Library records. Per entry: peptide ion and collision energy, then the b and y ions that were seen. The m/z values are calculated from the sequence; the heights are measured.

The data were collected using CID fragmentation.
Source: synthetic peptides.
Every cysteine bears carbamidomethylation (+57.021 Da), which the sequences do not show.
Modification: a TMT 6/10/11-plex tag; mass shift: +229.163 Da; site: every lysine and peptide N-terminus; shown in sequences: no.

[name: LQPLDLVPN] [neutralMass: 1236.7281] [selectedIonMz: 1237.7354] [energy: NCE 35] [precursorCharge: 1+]
471.313 <70>(b2)  681.450 <30>(b4)  796.477 <300>(b5)  909.561 <270>(b6)  1008.629 <999>(b7)
1105.682 <20>(b8)
$$$$

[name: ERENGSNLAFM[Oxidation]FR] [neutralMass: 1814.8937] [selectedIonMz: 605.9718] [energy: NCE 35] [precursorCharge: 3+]
508.752 <999>(b7++)  565.294 <999>(b8++)  586.779 <500>(y10++)  600.812 <500>(b9++)  674.346 <999>(b10++)
687.328 <500>(y5)  747.864 <999>(b11++)
$$$$

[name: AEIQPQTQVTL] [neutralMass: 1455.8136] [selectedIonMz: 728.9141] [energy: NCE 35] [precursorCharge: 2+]
233.150 <23>(y2)  301.207 <23>(b1)  332.218 <46>(y3)  430.250 <23>(b2)  460.277 <46>(y4)
543.334 <163>(b3)  561.324 <70>(y5)  671.393 <999>(b4)  768.445 <46>(b5)  786.436 <651>(y7)
896.504 <93>(b6)  914.494 <116>(y8)  997.552 <116>(b7)  1125.610 <163>(b8)  1156.621 <46>(y10)
1224.679 <116>(b9)
$$$$

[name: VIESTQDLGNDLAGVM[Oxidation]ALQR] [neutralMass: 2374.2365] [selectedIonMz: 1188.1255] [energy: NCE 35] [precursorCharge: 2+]
442.323 <118>(b2)  571.365 <353>(b3)  658.397 <118>(b4)  790.424 <118>(y7)  861.461 <176>(y8)
887.504 <411>(b6)  974.545 <529>(y9)  1002.531 <999>(b7)  1115.615 <235>(b8)  1172.636 <118>(b9)
1260.636 <176>(y12)  1286.679 <176>(b10)  1373.721 <411>(y13)  1401.706 <588>(b11)  1488.748 <118>(y14)
1514.790 <176>(b12)  1585.827 <176>(b13)  1741.917 <176>(b15)  1804.886 <118>(y17)  1888.952 <59>(b16)
$$$$

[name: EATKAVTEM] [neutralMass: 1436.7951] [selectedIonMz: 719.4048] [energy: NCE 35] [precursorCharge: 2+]
279.101 <10>(y2)  359.213 <150>(b1)  380.149 <10>(y3)  430.250 <100>(b2)  444.781 <240>(b4++)
480.300 <559>(b5++)  529.834 <989>(b6++)  531.298 <70>(b3)  580.358 <629>(b7++)  644.879 <999>(b8++)
888.555 <40>(b4)  907.512 <70>(y6)  959.593 <60>(b5)  1008.560 <110>(y7)  1058.661 <70>(b6)
1079.597 <180>(y8)  1159.709 <20>(b7)
$$$$